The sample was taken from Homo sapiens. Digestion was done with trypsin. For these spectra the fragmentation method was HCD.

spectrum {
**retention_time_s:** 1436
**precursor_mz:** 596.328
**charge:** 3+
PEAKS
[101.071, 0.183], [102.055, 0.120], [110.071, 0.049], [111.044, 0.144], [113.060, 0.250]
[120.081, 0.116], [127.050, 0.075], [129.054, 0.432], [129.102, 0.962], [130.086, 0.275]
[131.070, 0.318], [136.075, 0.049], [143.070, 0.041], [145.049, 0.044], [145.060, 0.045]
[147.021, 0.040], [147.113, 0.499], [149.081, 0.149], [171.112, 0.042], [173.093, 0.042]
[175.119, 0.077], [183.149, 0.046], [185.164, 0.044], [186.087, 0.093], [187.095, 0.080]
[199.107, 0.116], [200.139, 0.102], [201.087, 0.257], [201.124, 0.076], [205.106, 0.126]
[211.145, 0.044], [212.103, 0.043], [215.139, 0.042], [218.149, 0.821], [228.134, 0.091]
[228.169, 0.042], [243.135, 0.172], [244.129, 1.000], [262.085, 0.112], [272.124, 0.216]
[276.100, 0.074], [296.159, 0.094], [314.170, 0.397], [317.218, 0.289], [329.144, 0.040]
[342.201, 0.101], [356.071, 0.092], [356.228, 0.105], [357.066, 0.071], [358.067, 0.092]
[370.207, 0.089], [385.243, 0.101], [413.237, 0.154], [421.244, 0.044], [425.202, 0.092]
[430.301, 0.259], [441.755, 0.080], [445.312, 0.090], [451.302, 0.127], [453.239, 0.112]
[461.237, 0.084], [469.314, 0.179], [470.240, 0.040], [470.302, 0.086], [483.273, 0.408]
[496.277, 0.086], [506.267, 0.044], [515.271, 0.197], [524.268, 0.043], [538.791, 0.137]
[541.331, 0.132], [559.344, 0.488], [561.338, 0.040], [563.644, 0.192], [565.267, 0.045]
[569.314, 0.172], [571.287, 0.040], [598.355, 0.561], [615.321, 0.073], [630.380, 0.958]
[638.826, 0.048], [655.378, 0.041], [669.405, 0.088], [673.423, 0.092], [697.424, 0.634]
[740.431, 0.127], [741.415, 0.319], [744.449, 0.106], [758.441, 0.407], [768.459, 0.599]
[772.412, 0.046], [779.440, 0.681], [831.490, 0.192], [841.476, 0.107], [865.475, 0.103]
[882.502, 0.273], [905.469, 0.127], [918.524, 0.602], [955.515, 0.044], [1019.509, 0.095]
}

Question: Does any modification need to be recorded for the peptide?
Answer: Yes. Reportable: oxidation on M10.

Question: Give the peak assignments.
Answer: {"y1 +K": 147.113, "y2 +A": 218.149, "y3 +V": 317.218, "y4 +L": 430.301, "y5 +E": 559.344, "y6 +A": 630.380, "y7 +Q": 758.441, "y8 +M(+15.99)": 905.469, "y8²⁺": 453.239, "y9 +N": 1019.509, "b3 +AGV": 228.134, "b4 +K": 356.228, "b5 +L": 469.314, "b6 +E": 598.355, "b7 +V": 697.424, "b8 +A": 768.459, "b9 +N": 882.502, "b9²⁺": 441.755, "b10²⁺ +M(+15.99)": 515.271, "y1-H2O": 129.102, "y1-NH3": 130.086, "y2-NH3": 201.124, "y5-H2O": 541.331, "y7-H2O": 740.431, "y7-NH3": 741.415, "y8-CH4SO": 841.476, "y8-CH4SO²⁺": 421.244, "y9-CH4SO": 955.515, "b5-H2O": 451.302, "b9-NH3": 865.475, "b10-H2O²⁺": 506.267, "a2": 101.071, "a3": 200.139, "int. VA": 171.112, "int. AE-CO": 173.093, "int. AN": 186.087, "int. AE": 201.087, "int. LE-CO": 215.139, "int. VK": 228.169, "int. LE": 243.135, "int. NM(+15.99)": 262.085, "int. M(+15.99)Q": 276.100, "int. AEL-H2O": 296.159, "int. AEL": 314.170, "int. QAE": 329.144, "int. LEV": 342.201, "int. LEVA": 413.237, "imm. E": 102.055}

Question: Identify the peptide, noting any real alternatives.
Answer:
  AGVKLEVANM(+15.99)QAELVAK, probability 99%

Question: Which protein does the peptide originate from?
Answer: Apolipoprotein B-100 (APOB, P04114), residues 860 to 876.

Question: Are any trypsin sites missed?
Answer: Missed cleavages: 1; C-terminal to K4.